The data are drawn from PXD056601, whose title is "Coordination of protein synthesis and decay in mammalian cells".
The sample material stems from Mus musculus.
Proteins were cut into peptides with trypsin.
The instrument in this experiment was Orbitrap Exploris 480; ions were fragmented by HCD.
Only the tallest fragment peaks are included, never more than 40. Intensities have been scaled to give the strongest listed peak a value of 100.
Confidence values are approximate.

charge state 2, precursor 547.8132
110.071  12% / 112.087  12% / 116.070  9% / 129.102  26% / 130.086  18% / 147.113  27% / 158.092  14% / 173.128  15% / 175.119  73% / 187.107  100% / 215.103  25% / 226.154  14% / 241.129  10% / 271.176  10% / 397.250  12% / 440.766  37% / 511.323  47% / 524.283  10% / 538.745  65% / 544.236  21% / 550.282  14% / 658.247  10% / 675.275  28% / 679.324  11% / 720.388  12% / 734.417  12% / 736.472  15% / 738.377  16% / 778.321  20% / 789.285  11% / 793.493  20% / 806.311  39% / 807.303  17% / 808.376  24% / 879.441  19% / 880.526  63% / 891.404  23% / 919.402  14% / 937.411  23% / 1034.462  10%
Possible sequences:
* DVSGPKPGPLK - firm, 99%
Modifications: none | Calculated monoisotopic mass: 1093.6132 Da | Precursor error: -1.2 ppm | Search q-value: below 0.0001 | Protein match: Cytoskeleton-associated protein 5 (Ckap5, A2AGT5) | Organism: Mus musculus | Precursor neutral mass: 1093.612 Da
Fragment annotation:
mz,ion
147.113,y1
511.323,y5
736.472,y7
793.493,y8
397.250,y8^2
880.526,y9
440.766,y9^2
215.103,b2
738.377,b8
129.102,y1-18
130.086,y1-17
187.107,a2
Probably co-isolated: REEEMMIR, 2+, precursor 547.26. Ions: y1 175.119, b4 544.236, y4 550.282, b5 675.275, y5 679.324, b6 806.311, b7 919.402, y7 937.411